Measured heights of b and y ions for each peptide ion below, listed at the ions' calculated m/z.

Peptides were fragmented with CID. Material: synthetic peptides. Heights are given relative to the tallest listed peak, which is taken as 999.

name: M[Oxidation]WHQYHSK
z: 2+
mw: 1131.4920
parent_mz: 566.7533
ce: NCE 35
data:
  - {Mz: 234.1448, rel: 232, annotation: "y(2)"}
  - {Mz: 267.6372, rel: 8, annotation: "y(4)²⁺"}
  - {Mz: 300.1234, rel: 13, annotation: "b(4)²⁺"}
  - {Mz: 331.6665, rel: 2, annotation: "y(5)²⁺"}
  - {Mz: 334.1220, rel: 291, annotation: "b(2)"}
  - {Mz: 371.2037, rel: 190, annotation: "y(3)"}
  - {Mz: 381.6550, rel: 68, annotation: "b(5)²⁺"}
  - {Mz: 400.1959, rel: 751, annotation: "y(6)²⁺"}
  - {Mz: 450.1845, rel: 113, annotation: "b(6)²⁺"}
  - {Mz: 471.1809, rel: 413, annotation: "b(3)"}
  - {Mz: 493.7005, rel: 595, annotation: "b(7)²⁺"}
  - {Mz: 534.2671, rel: 473, annotation: "y(4)"}
  - {Mz: 599.2395, rel: 221, annotation: "b(4)"}
  - {Mz: 662.3256, rel: 417, annotation: "y(5)"}
  - {Mz: 762.3028, rel: 263, annotation: "b(5)"}
  - {Mz: 799.3846, rel: 999, annotation: "y(6)"}
  - {Mz: 899.3617, rel: 498, annotation: "b(6)"}
  - {Mz: 985.4639, rel: 112, annotation: "y(7)"}
  - {Mz: 986.3937, rel: 214, annotation: "b(7)"}

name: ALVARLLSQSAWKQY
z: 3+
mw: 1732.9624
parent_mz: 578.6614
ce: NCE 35
data:
  - {Mz: 182.0812, rel: 51, annotation: "y(1)"}
  - {Mz: 185.1284, rel: 16, annotation: "b(2)"}
  - {Mz: 256.1712, rel: 1, annotation: "b(5)²⁺"}
  - {Mz: 284.1969, rel: 16, annotation: "b(3)"}
  - {Mz: 310.1397, rel: 82, annotation: "y(2)"}
  - {Mz: 312.6606, rel: 12, annotation: "y(4)²⁺"}
  - {Mz: 312.7132, rel: 12, annotation: "b(6)²⁺"}
  - {Mz: 348.1792, rel: 9, annotation: "y(5)²⁺"}
  - {Mz: 355.2340, rel: 63, annotation: "b(4)"}
  - {Mz: 369.2552, rel: 47, annotation: "b(7)²⁺"}
  - {Mz: 391.6952, rel: 9, annotation: "y(6)²⁺"}
  - {Mz: 412.7713, rel: 14, annotation: "b(8)²⁺"}
  - {Mz: 438.2347, rel: 66, annotation: "y(3)"}
  - {Mz: 455.7245, rel: 19, annotation: "y(7)²⁺"}
  - {Mz: 476.8005, rel: 52, annotation: "b(9)²⁺"}
  - {Mz: 499.2405, rel: 107, annotation: "y(8)²⁺"}
  - {Mz: 511.3351, rel: 206, annotation: "b(5)"}
  - {Mz: 520.3166, rel: 133, annotation: "b(10)²⁺"}
  - {Mz: 555.7825, rel: 340, annotation: "y(9)²⁺"}
  - {Mz: 555.8351, rel: 340, annotation: "b(11)²⁺"}
  - {Mz: 612.3246, rel: 11, annotation: "y(10)²⁺"}
  - {Mz: 624.3140, rel: 748, annotation: "y(4)"}
  - {Mz: 624.4191, rel: 748, annotation: "b(6)"}
  - {Mz: 648.8748, rel: 64, annotation: "b(12)²⁺"}
  - {Mz: 690.3751, rel: 11, annotation: "y(11)²⁺"}
  - {Mz: 695.3511, rel: 56, annotation: "y(5)"}
  - {Mz: 712.9222, rel: 61, annotation: "b(13)²⁺"}
  - {Mz: 725.8937, rel: 80, annotation: "y(12)²⁺"}
  - {Mz: 737.5032, rel: 106, annotation: "b(7)"}
  - {Mz: 775.4279, rel: 258, annotation: "y(13)²⁺"}
  - {Mz: 776.9515, rel: 999, annotation: "b(14)²⁺"}
  - {Mz: 782.3832, rel: 56, annotation: "y(6)"}
  - {Mz: 824.5353, rel: 22, annotation: "b(8)"}
  - {Mz: 831.9699, rel: 3, annotation: "y(14)²⁺"}
  - {Mz: 910.4418, rel: 7, annotation: "y(7)"}
  - {Mz: 952.5938, rel: 13, annotation: "b(9)"}
  - {Mz: 997.4738, rel: 41, annotation: "y(8)"}
  - {Mz: 1039.6259, rel: 6, annotation: "b(10)"}
  - {Mz: 1110.5579, rel: 31, annotation: "y(9)"}
  - {Mz: 1110.6630, rel: 31, annotation: "b(11)"}
  - {Mz: 1223.6418, rel: 1, annotation: "y(10)"}
  - {Mz: 1296.7423, rel: 14, annotation: "b(12)"}
  - {Mz: 1424.8373, rel: 7, annotation: "b(13)"}

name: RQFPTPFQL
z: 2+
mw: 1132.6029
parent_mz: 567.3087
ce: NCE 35
data:
  - {Mz: 260.1605, rel: 67, annotation: "y(2)"}
  - {Mz: 285.1670, rel: 34, annotation: "b(2)"}
  - {Mz: 364.1979, rel: 17, annotation: "b(6)²⁺"}
  - {Mz: 407.2289, rel: 10, annotation: "y(3)"}
  - {Mz: 432.2354, rel: 249, annotation: "b(3)"}
  - {Mz: 437.7321, rel: 83, annotation: "b(7)²⁺"}
  - {Mz: 501.7614, rel: 999, annotation: "b(8)²⁺"}
  - {Mz: 504.2816, rel: 478, annotation: "y(4)"}
  - {Mz: 529.2881, rel: 19, annotation: "b(4)"}
  - {Mz: 605.3293, rel: 11, annotation: "y(5)"}
  - {Mz: 630.3358, rel: 702, annotation: "b(5)"}
  - {Mz: 702.3821, rel: 191, annotation: "y(6)"}
  - {Mz: 727.3886, rel: 4, annotation: "b(6)"}
  - {Mz: 849.4505, rel: 46, annotation: "y(7)"}
  - {Mz: 874.4570, rel: 202, annotation: "b(7)"}
  - {Mz: 977.5091, rel: 1, annotation: "y(8)"}
  - {Mz: 1002.5156, rel: 44, annotation: "b(8)"}

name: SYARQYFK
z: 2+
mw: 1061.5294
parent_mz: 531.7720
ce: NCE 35
data:
  - {Mz: 251.1026, rel: 57, annotation: "b(2)"}
  - {Mz: 294.1812, rel: 195, annotation: "y(2)"}
  - {Mz: 303.6534, rel: 3, annotation: "b(5)²⁺"}
  - {Mz: 322.1397, rel: 18, annotation: "b(3)"}
  - {Mz: 371.2057, rel: 174, annotation: "y(5)²⁺"}
  - {Mz: 385.1850, rel: 38, annotation: "b(6)²⁺"}
  - {Mz: 406.7243, rel: 126, annotation: "y(6)²⁺"}
  - {Mz: 457.2445, rel: 59, annotation: "y(3)"}
  - {Mz: 458.7192, rel: 34, annotation: "b(7)²⁺"}
  - {Mz: 478.2408, rel: 105, annotation: "b(4)"}
  - {Mz: 488.2560, rel: 60, annotation: "y(7)²⁺"}
  - {Mz: 585.3031, rel: 38, annotation: "y(4)"}
  - {Mz: 606.2994, rel: 103, annotation: "b(5)"}
  - {Mz: 741.4042, rel: 145, annotation: "y(5)"}
  - {Mz: 769.3628, rel: 611, annotation: "b(6)"}
  - {Mz: 812.4413, rel: 280, annotation: "y(6)"}
  - {Mz: 916.4312, rel: 999, annotation: "b(7)"}
  - {Mz: 975.5047, rel: 3, annotation: "y(7)"}

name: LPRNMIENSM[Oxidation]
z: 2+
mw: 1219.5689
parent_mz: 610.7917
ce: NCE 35
data:
  - {Mz: 211.1441, rel: 9, annotation: "b(2)"}
  - {Mz: 253.0853, rel: 304, annotation: "y(2)"}
  - {Mz: 306.6679, rel: 6, annotation: "b(5)²⁺"}
  - {Mz: 363.2100, rel: 6, annotation: "b(6)²⁺"}
  - {Mz: 367.1282, rel: 279, annotation: "y(3)"}
  - {Mz: 367.2452, rel: 279, annotation: "b(3)"}
  - {Mz: 427.7313, rel: 14, annotation: "b(7)²⁺"}
  - {Mz: 481.2881, rel: 69, annotation: "b(4)"}
  - {Mz: 484.7527, rel: 61, annotation: "b(8)²⁺"}
  - {Mz: 496.1708, rel: 196, annotation: "y(4)"}
  - {Mz: 505.7233, rel: 52, annotation: "y(8)²⁺"}
  - {Mz: 528.2687, rel: 236, annotation: "b(9)²⁺"}
  - {Mz: 554.2497, rel: 298, annotation: "y(9)²⁺"}
  - {Mz: 725.4127, rel: 999, annotation: "b(6)"}
  - {Mz: 740.2953, rel: 38, annotation: "y(6)"}
  - {Mz: 854.3383, rel: 757, annotation: "y(7)"}
  - {Mz: 854.4553, rel: 757, annotation: "b(7)"}
  - {Mz: 968.4982, rel: 492, annotation: "b(8)"}
  - {Mz: 1010.4394, rel: 44, annotation: "y(8)"}
  - {Mz: 1055.5303, rel: 394, annotation: "b(9)"}
  - {Mz: 1107.4922, rel: 12, annotation: "y(9)"}

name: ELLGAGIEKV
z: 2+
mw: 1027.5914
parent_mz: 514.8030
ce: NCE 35
data:
  - {Mz: 243.1339, rel: 180, annotation: "b(2)"}
  - {Mz: 246.1812, rel: 363, annotation: "y(2)"}
  - {Mz: 273.1683, rel: 8, annotation: "y(5)²⁺"}
  - {Mz: 308.6869, rel: 12, annotation: "y(6)²⁺"}
  - {Mz: 337.1976, rel: 32, annotation: "y(7)²⁺"}
  - {Mz: 356.2180, rel: 112, annotation: "b(3)"}
  - {Mz: 375.2238, rel: 317, annotation: "y(3)"}
  - {Mz: 393.7396, rel: 503, annotation: "y(8)²⁺"}
  - {Mz: 413.2395, rel: 54, annotation: "b(4)"}
  - {Mz: 450.2816, rel: 46, annotation: "y(9)²⁺"}
  - {Mz: 456.2635, rel: 999, annotation: "b(9)²⁺"}
  - {Mz: 484.2766, rel: 144, annotation: "b(5)"}
  - {Mz: 488.3079, rel: 143, annotation: "y(4)"}
  - {Mz: 541.2980, rel: 42, annotation: "b(6)"}
  - {Mz: 545.3293, rel: 929, annotation: "y(5)"}
  - {Mz: 616.3665, rel: 179, annotation: "y(6)"}
  - {Mz: 654.3821, rel: 87, annotation: "b(7)"}
  - {Mz: 673.3879, rel: 970, annotation: "y(7)"}
  - {Mz: 783.4247, rel: 255, annotation: "b(8)"}
  - {Mz: 786.4720, rel: 444, annotation: "y(8)"}
  - {Mz: 899.5560, rel: 3, annotation: "y(9)"}
  - {Mz: 911.5197, rel: 231, annotation: "b(9)"}

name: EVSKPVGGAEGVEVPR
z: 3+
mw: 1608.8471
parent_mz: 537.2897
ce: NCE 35
data:
  - {Mz: 175.1190, rel: 14, annotation: "y(1)"}
  - {Mz: 186.1237, rel: 7, annotation: "y(3)²⁺"}
  - {Mz: 222.6263, rel: 2, annotation: "b(4)²⁺"}
  - {Mz: 229.1183, rel: 27, annotation: "b(2)"}
  - {Mz: 250.6450, rel: 25, annotation: "y(4)²⁺"}
  - {Mz: 271.1526, rel: 3, annotation: "b(5)²⁺"}
  - {Mz: 272.1717, rel: 189, annotation: "y(2)"}
  - {Mz: 300.1792, rel: 71, annotation: "y(5)²⁺"}
  - {Mz: 316.1503, rel: 10, annotation: "b(3)"}
  - {Mz: 320.6869, rel: 3, annotation: "b(6)²⁺"}
  - {Mz: 328.6899, rel: 114, annotation: "y(6)²⁺"}
  - {Mz: 349.1976, rel: 4, annotation: "b(7)²⁺"}
  - {Mz: 371.2401, rel: 310, annotation: "y(3)"}
  - {Mz: 393.2112, rel: 76, annotation: "y(7)²⁺"}
  - {Mz: 413.2269, rel: 18, annotation: "b(9)²⁺"}
  - {Mz: 428.7298, rel: 29, annotation: "y(8)²⁺"}
  - {Mz: 444.2453, rel: 35, annotation: "b(4)"}
  - {Mz: 457.2405, rel: 16, annotation: "y(9)²⁺"}
  - {Mz: 477.7482, rel: 133, annotation: "b(10)²⁺"}
  - {Mz: 485.7513, rel: 55, annotation: "y(10)²⁺"}
  - {Mz: 500.2827, rel: 999, annotation: "y(4)"}
  - {Mz: 506.2589, rel: 102, annotation: "b(11)²⁺"}
  - {Mz: 555.7931, rel: 116, annotation: "b(12)²⁺"}
  - {Mz: 583.8118, rel: 60, annotation: "y(12)²⁺"}
  - {Mz: 599.3511, rel: 130, annotation: "y(5)"}
  - {Mz: 620.3144, rel: 137, annotation: "b(13)²⁺"}
  - {Mz: 640.3665, rel: 22, annotation: "b(6)"}
  - {Mz: 647.8593, rel: 32, annotation: "y(13)²⁺"}
  - {Mz: 656.3726, rel: 335, annotation: "y(6)"}
  - {Mz: 669.8486, rel: 105, annotation: "b(14)²⁺"}
  - {Mz: 691.3754, rel: 183, annotation: "y(14)²⁺"}
  - {Mz: 697.3879, rel: 12, annotation: "b(7)"}
  - {Mz: 718.3750, rel: 12, annotation: "b(15)²⁺"}
  - {Mz: 754.4094, rel: 10, annotation: "b(8)"}
  - {Mz: 785.4152, rel: 40, annotation: "y(7)"}
  - {Mz: 825.4465, rel: 27, annotation: "b(9)"}
  - {Mz: 856.4523, rel: 3, annotation: "y(8)"}
  - {Mz: 913.4738, rel: 1, annotation: "y(9)"}
  - {Mz: 954.4891, rel: 17, annotation: "b(10)"}
  - {Mz: 970.4952, rel: 2, annotation: "y(10)"}
  - {Mz: 1011.5106, rel: 18, annotation: "b(11)"}
  - {Mz: 1110.5790, rel: 2, annotation: "b(12)"}
  - {Mz: 1166.6165, rel: 1, annotation: "y(12)"}

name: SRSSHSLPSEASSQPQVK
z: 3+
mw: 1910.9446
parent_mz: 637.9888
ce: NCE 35
data:
  - {Mz: 236.1499, rel: 4, annotation: "y(4)²⁺"}
  - {Mz: 244.1404, rel: 18, annotation: "b(2)"}
  - {Mz: 246.1812, rel: 18, annotation: "y(2)"}
  - {Mz: 278.1353, rel: 44, annotation: "b(5)²⁺"}
  - {Mz: 300.1792, rel: 15, annotation: "y(5)²⁺"}
  - {Mz: 321.6513, rel: 117, annotation: "b(6)²⁺"}
  - {Mz: 331.1725, rel: 10, annotation: "b(3)"}
  - {Mz: 374.2398, rel: 9, annotation: "y(3)"}
  - {Mz: 378.1934, rel: 209, annotation: "b(7)²⁺"}
  - {Mz: 387.2112, rel: 11, annotation: "y(7)²⁺"}
  - {Mz: 418.2045, rel: 35, annotation: "b(4)"}
  - {Mz: 426.7198, rel: 62, annotation: "b(8)²⁺"}
  - {Mz: 470.2358, rel: 63, annotation: "b(9)²⁺"}
  - {Mz: 471.2926, rel: 354, annotation: "y(4)"}
  - {Mz: 487.2511, rel: 16, annotation: "y(9)²⁺"}
  - {Mz: 530.7671, rel: 27, annotation: "y(10)²⁺"}
  - {Mz: 534.7571, rel: 248, annotation: "b(10)²⁺"}
  - {Mz: 555.2634, rel: 93, annotation: "b(5)"}
  - {Mz: 570.2756, rel: 320, annotation: "b(11)²⁺"}
  - {Mz: 579.2935, rel: 962, annotation: "y(11)²⁺"}
  - {Mz: 599.3511, rel: 88, annotation: "y(5)"}
  - {Mz: 613.7916, rel: 185, annotation: "b(12)²⁺"}
  - {Mz: 642.2954, rel: 25, annotation: "b(6)"}
  - {Mz: 657.3077, rel: 51, annotation: "b(13)²⁺"}
  - {Mz: 679.3515, rel: 8, annotation: "y(13)²⁺"}
  - {Mz: 686.3832, rel: 164, annotation: "y(6)"}
  - {Mz: 721.3369, rel: 316, annotation: "b(14)²⁺"}
  - {Mz: 747.8810, rel: 14, annotation: "y(14)²⁺"}
  - {Mz: 755.3795, rel: 999, annotation: "b(7)"}
  - {Mz: 773.4152, rel: 339, annotation: "y(7)"}
  - {Mz: 791.3970, rel: 8, annotation: "y(15)²⁺"}
  - {Mz: 833.8926, rel: 84, annotation: "b(16)²⁺"}
  - {Mz: 834.9130, rel: 90, annotation: "y(16)²⁺"}
  - {Mz: 844.4523, rel: 184, annotation: "y(8)"}
  - {Mz: 852.4323, rel: 6, annotation: "b(8)"}
  - {Mz: 883.4268, rel: 249, annotation: "b(17)²⁺"}
  - {Mz: 939.4643, rel: 8, annotation: "b(9)"}
  - {Mz: 973.4949, rel: 66, annotation: "y(9)"}
  - {Mz: 1060.5270, rel: 75, annotation: "y(10)"}
  - {Mz: 1068.5068, rel: 5, annotation: "b(10)"}
  - {Mz: 1139.5439, rel: 29, annotation: "b(11)"}
  - {Mz: 1157.5797, rel: 205, annotation: "y(11)"}
  - {Mz: 1226.5760, rel: 1, annotation: "b(12)"}
  - {Mz: 1270.6637, rel: 1, annotation: "y(12)"}
  - {Mz: 1313.6080, rel: 3, annotation: "b(13)"}
  - {Mz: 1357.6958, rel: 5, annotation: "y(13)"}
  - {Mz: 1441.6666, rel: 2, annotation: "b(14)"}

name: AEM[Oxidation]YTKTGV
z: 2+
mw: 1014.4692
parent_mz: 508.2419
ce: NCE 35
data:
  - {Mz: 175.1077, rel: 46, annotation: "y(2)"}
  - {Mz: 201.0870, rel: 121, annotation: "b(2)"}
  - {Mz: 253.1527, rel: 1, annotation: "y(5)²⁺"}
  - {Mz: 276.1554, rel: 117, annotation: "y(3)"}
  - {Mz: 348.1224, rel: 227, annotation: "b(3)"}
  - {Mz: 404.2504, rel: 187, annotation: "y(4)"}
  - {Mz: 408.2020, rel: 999, annotation: "y(7)²⁺"}
  - {Mz: 421.1917, rel: 8, annotation: "b(7)²⁺"}
  - {Mz: 449.7024, rel: 76, annotation: "b(8)²⁺"}
  - {Mz: 472.7233, rel: 71, annotation: "y(8)²⁺"}
  - {Mz: 511.1857, rel: 1, annotation: "b(4)"}
  - {Mz: 612.2334, rel: 163, annotation: "b(5)"}
  - {Mz: 668.3614, rel: 574, annotation: "y(6)"}
  - {Mz: 740.3284, rel: 98, annotation: "b(6)"}
  - {Mz: 815.3968, rel: 378, annotation: "y(7)"}
  - {Mz: 841.3760, rel: 107, annotation: "b(7)"}
  - {Mz: 898.3975, rel: 76, annotation: "b(8)"}
  - {Mz: 944.4393, rel: 2, annotation: "y(8)"}

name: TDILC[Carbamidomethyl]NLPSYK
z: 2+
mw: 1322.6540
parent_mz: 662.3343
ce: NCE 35
data:
  - {Mz: 217.0819, rel: 26, annotation: "b(2)"}
  - {Mz: 310.1761, rel: 22, annotation: "y(2)"}
  - {Mz: 330.1660, rel: 163, annotation: "b(3)"}
  - {Mz: 361.1976, rel: 5, annotation: "y(6)²⁺"}
  - {Mz: 397.2082, rel: 54, annotation: "y(3)"}
  - {Mz: 441.2129, rel: 14, annotation: "y(7)²⁺"}
  - {Mz: 443.2500, rel: 86, annotation: "b(4)"}
  - {Mz: 494.2609, rel: 999, annotation: "y(4)"}
  - {Mz: 497.7549, rel: 41, annotation: "y(8)²⁺"}
  - {Mz: 554.2970, rel: 225, annotation: "y(9)²⁺"}
  - {Mz: 603.2807, rel: 69, annotation: "b(5)"}
  - {Mz: 607.3450, rel: 102, annotation: "y(5)"}
  - {Mz: 611.8105, rel: 13, annotation: "y(10)²⁺"}
  - {Mz: 717.3236, rel: 52, annotation: "b(6)"}
  - {Mz: 721.3879, rel: 199, annotation: "y(6)"}
  - {Mz: 830.4077, rel: 471, annotation: "b(7)"}
  - {Mz: 881.4186, rel: 576, annotation: "y(7)"}
  - {Mz: 927.4604, rel: 27, annotation: "b(8)"}
  - {Mz: 994.5026, rel: 352, annotation: "y(8)"}
  - {Mz: 1014.4924, rel: 13, annotation: "b(9)"}
  - {Mz: 1107.5867, rel: 75, annotation: "y(9)"}
  - {Mz: 1177.5558, rel: 54, annotation: "b(10)"}
  - {Mz: 1222.6136, rel: 2, annotation: "y(10)"}

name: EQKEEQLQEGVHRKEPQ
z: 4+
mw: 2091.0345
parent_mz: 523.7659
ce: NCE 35
data:
  - {Mz: 147.0764, rel: 10, annotation: "y(1)"}
  - {Mz: 219.7941, rel: 2, annotation: "y(5)³⁺"}
  - {Mz: 244.1292, rel: 68, annotation: "y(2)"}
  - {Mz: 251.1370, rel: 2, annotation: "y(4)²⁺"}
  - {Mz: 258.1085, rel: 309, annotation: "b(2)"}
  - {Mz: 258.1266, rel: 309, annotation: "b(4)²⁺"}
  - {Mz: 265.4804, rel: 22, annotation: "y(6)³⁺"}
  - {Mz: 298.5032, rel: 12, annotation: "y(7)³⁺"}
  - {Mz: 317.5104, rel: 7, annotation: "y(8)³⁺"}
  - {Mz: 322.6479, rel: 15, annotation: "b(5)²⁺"}
  - {Mz: 329.1876, rel: 20, annotation: "y(5)²⁺"}
  - {Mz: 360.5246, rel: 53, annotation: "y(9)³⁺"}
  - {Mz: 373.1718, rel: 45, annotation: "y(3)"}
  - {Mz: 386.2034, rel: 165, annotation: "b(3)"}
  - {Mz: 386.6772, rel: 165, annotation: "b(6)²⁺"}
  - {Mz: 397.7170, rel: 105, annotation: "y(6)²⁺"}
  - {Mz: 403.2108, rel: 133, annotation: "y(10)³⁺"}
  - {Mz: 440.9055, rel: 242, annotation: "y(11)³⁺"}
  - {Mz: 443.2193, rel: 52, annotation: "b(7)²⁺"}
  - {Mz: 447.2512, rel: 52, annotation: "y(7)²⁺"}
  - {Mz: 475.7620, rel: 267, annotation: "y(8)²⁺"}
  - {Mz: 479.2319, rel: 95, annotation: "b(12)³⁺"}
  - {Mz: 483.5917, rel: 207, annotation: "y(12)³⁺"}
  - {Mz: 501.2667, rel: 129, annotation: "y(4)"}
  - {Mz: 515.2460, rel: 999, annotation: "b(4)"}
  - {Mz: 531.2656, rel: 108, annotation: "b(13)³⁺"}
  - {Mz: 540.2833, rel: 515, annotation: "y(9)²⁺"}
  - {Mz: 569.6201, rel: 74, annotation: "y(14)³⁺"}
  - {Mz: 571.7698, rel: 30, annotation: "b(9)²⁺"}
  - {Mz: 573.9639, rel: 13, annotation: "b(14)³⁺"}
  - {Mz: 600.2806, rel: 31, annotation: "b(10)²⁺"}
  - {Mz: 604.3126, rel: 678, annotation: "y(10)²⁺"}
  - {Mz: 612.3184, rel: 135, annotation: "y(15)³⁺"}
  - {Mz: 616.9781, rel: 44, annotation: "b(15)³⁺"}
  - {Mz: 644.2886, rel: 119, annotation: "b(5)"}
  - {Mz: 649.3290, rel: 28, annotation: "b(16)³⁺"}
  - {Mz: 649.8148, rel: 230, annotation: "b(11)²⁺"}
  - {Mz: 655.0046, rel: 130, annotation: "y(16)³⁺"}
  - {Mz: 657.3679, rel: 51, annotation: "y(5)"}
  - {Mz: 660.8546, rel: 674, annotation: "y(11)²⁺"}
  - {Mz: 718.3442, rel: 36, annotation: "b(12)²⁺"}
  - {Mz: 724.8839, rel: 67, annotation: "y(12)²⁺"}
  - {Mz: 772.3472, rel: 490, annotation: "b(6)"}
  - {Mz: 789.4052, rel: 18, annotation: "y(13)²⁺"}
  - {Mz: 794.4268, rel: 11, annotation: "y(6)"}
  - {Mz: 853.9265, rel: 3, annotation: "y(14)²⁺"}
  - {Mz: 885.4312, rel: 4, annotation: "b(7)"}
  - {Mz: 893.4952, rel: 5, annotation: "y(7)"}
  - {Mz: 924.9636, rel: 2, annotation: "b(15)²⁺"}
  - {Mz: 950.5167, rel: 4, annotation: "y(8)"}
  - {Mz: 973.4899, rel: 2, annotation: "b(16)²⁺"}
  - {Mz: 1013.4898, rel: 1, annotation: "b(8)"}
  - {Mz: 1079.5592, rel: 1, annotation: "y(9)"}

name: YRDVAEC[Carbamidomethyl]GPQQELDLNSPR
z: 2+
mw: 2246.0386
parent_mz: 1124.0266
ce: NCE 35
data:
  - {Mz: 320.1717, rel: 11, annotation: "b(2)"}
  - {Mz: 359.2037, rel: 21, annotation: "y(3)"}
  - {Mz: 435.1987, rel: 125, annotation: "b(3)"}
  - {Mz: 473.2467, rel: 27, annotation: "y(4)"}
  - {Mz: 534.2671, rel: 32, annotation: "b(4)"}
  - {Mz: 536.2751, rel: 4, annotation: "y(9)²⁺"}
  - {Mz: 586.3307, rel: 980, annotation: "y(5)"}
  - {Mz: 600.3044, rel: 3, annotation: "y(10)²⁺"}
  - {Mz: 605.3042, rel: 58, annotation: "b(5)"}
  - {Mz: 648.8307, rel: 4, annotation: "y(11)²⁺"}
  - {Mz: 652.7880, rel: 3, annotation: "b(11)²⁺"}
  - {Mz: 677.3415, rel: 3, annotation: "y(12)²⁺"}
  - {Mz: 701.3577, rel: 78, annotation: "y(6)"}
  - {Mz: 717.3093, rel: 22, annotation: "b(12)²⁺"}
  - {Mz: 734.3468, rel: 245, annotation: "b(6)"}
  - {Mz: 757.3568, rel: 3, annotation: "y(13)²⁺"}
  - {Mz: 814.4418, rel: 174, annotation: "y(7)"}
  - {Mz: 831.3649, rel: 9, annotation: "b(14)²⁺"}
  - {Mz: 857.3967, rel: 5, annotation: "y(15)²⁺"}
  - {Mz: 887.9069, rel: 4, annotation: "b(15)²⁺"}
  - {Mz: 894.3774, rel: 59, annotation: "b(7)"}
  - {Mz: 943.4843, rel: 66, annotation: "y(8)"}
  - {Mz: 951.3989, rel: 64, annotation: "b(8)"}
  - {Mz: 964.4443, rel: 5, annotation: "y(17)²⁺"}
  - {Mz: 988.4443, rel: 5, annotation: "b(17)²⁺"}
  - {Mz: 1042.4949, rel: 26, annotation: "y(18)²⁺"}
  - {Mz: 1048.4517, rel: 31, annotation: "b(9)"}
  - {Mz: 1071.5430, rel: 53, annotation: "y(9)"}
  - {Mz: 1176.5103, rel: 63, annotation: "b(10)"}
  - {Mz: 1199.6014, rel: 8, annotation: "y(10)"}
  - {Mz: 1296.6543, rel: 120, annotation: "y(11)"}
  - {Mz: 1304.5688, rel: 50, annotation: "b(11)"}
  - {Mz: 1353.6757, rel: 188, annotation: "y(12)"}
  - {Mz: 1433.6115, rel: 180, annotation: "b(12)"}
  - {Mz: 1513.7064, rel: 262, annotation: "y(13)"}
  - {Mz: 1546.6954, rel: 58, annotation: "b(13)"}
  - {Mz: 1642.7489, rel: 51, annotation: "y(14)"}
  - {Mz: 1661.7224, rel: 999, annotation: "b(14)"}
  - {Mz: 1713.7861, rel: 59, annotation: "y(15)"}
  - {Mz: 1774.8065, rel: 30, annotation: "b(15)"}
  - {Mz: 1812.8545, rel: 119, annotation: "y(16)"}
  - {Mz: 1888.8494, rel: 46, annotation: "b(16)"}
  - {Mz: 1927.8815, rel: 62, annotation: "y(17)"}
  - {Mz: 1975.8815, rel: 33, annotation: "b(17)"}